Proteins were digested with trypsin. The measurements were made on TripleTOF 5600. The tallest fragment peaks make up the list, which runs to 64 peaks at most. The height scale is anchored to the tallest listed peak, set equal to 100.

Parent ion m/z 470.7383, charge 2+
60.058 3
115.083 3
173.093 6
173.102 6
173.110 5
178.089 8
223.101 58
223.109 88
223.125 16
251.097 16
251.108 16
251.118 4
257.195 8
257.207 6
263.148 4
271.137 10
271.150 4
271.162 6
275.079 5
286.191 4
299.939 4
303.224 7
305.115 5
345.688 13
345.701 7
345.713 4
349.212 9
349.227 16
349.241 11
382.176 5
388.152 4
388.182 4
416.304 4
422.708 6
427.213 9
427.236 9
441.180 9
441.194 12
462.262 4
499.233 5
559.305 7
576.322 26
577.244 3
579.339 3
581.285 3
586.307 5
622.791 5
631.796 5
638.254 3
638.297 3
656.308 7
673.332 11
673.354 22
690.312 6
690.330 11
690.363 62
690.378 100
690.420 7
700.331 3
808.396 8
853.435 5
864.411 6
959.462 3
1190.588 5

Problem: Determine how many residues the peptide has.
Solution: The peptide has 7 residues.

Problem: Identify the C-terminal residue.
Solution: Arginine [R].

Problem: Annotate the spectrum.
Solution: y3 416.304; y4 576.322; y5 690.378; y5++ 345.688; y6 853.435; y6++ 427.213; b5 638.254; y2-NH3 286.191; y4-NH3 559.305; y5-NH3 673.354; a2 223.109

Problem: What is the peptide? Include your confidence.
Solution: SYNC[+57.0215]LKR (0.99)

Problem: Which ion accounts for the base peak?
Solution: It is y5 at m/z 690.378: the last 5 residues (NCLKR), charge 1+.

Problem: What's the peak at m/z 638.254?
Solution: m/z 638.254 is assigned as b5, that is, the first 5 residues (SYNCL), charge 1+.